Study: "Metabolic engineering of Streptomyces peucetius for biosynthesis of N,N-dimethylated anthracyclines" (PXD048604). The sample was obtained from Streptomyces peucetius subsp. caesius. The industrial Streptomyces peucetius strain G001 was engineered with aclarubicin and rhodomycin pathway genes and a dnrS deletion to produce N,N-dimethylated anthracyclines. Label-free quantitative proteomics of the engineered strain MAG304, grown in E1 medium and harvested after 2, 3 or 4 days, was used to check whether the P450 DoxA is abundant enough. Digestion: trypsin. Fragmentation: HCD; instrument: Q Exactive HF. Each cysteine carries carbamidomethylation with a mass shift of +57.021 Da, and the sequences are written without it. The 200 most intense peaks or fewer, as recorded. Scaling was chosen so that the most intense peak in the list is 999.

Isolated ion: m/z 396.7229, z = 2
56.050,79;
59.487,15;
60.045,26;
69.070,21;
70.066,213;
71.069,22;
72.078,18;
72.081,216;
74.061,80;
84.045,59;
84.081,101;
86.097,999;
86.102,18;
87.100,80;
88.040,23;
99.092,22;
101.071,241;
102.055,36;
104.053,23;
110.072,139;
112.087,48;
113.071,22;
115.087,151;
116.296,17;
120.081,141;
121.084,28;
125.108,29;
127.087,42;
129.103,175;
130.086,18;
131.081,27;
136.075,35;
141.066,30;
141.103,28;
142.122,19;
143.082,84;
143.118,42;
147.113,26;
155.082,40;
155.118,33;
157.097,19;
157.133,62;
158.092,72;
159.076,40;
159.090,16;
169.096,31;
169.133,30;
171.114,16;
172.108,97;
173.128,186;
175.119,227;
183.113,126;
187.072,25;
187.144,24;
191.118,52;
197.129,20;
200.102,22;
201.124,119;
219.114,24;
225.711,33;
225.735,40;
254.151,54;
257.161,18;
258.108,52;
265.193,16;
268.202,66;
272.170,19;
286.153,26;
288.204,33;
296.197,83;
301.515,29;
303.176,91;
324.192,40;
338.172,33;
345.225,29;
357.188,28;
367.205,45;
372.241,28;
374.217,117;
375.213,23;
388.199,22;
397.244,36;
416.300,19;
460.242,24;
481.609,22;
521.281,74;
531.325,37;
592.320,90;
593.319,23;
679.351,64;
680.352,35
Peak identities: 175.119 y1 +R, 303.176 y3 +GA, 374.217 y4 +A, 521.281 y5 +F, 592.320 y6 +A, 679.351 y7 +S, 201.124 b2 +LS, 158.092 y1-NH3, 286.153 y3-NH3, 357.188 y4-NH3, 183.113 b2-H2O, 254.151 b3-H2O, 173.128 a2, 131.081 int. SA-CO, 141.066 int. SA-H2O, 159.076 int. SA, 191.118 int. AF-CO, 200.102 int. AGA, 219.114 int. AF, 60.045 imm. S, 86.097 imm. L/I, 112.087 imm. R-NH3, 120.081 imm. F, 87.100 imm. L/I iso1, 121.084 imm. F iso1, 593.319 y6 iso1, 680.352 y7 iso1
Peptide: LSAFAGAR
Probability correct: 0.99
Competing matches: none close
Mods: none
Calculated monoisotopic mass: 791.4290 Da
Share of listed intensity explained: 47%
Cleavages seen: 6 of 7
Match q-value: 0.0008
Precursor neutral mass: 791.431 Da
Order not fixed by the main ion series: G6-A7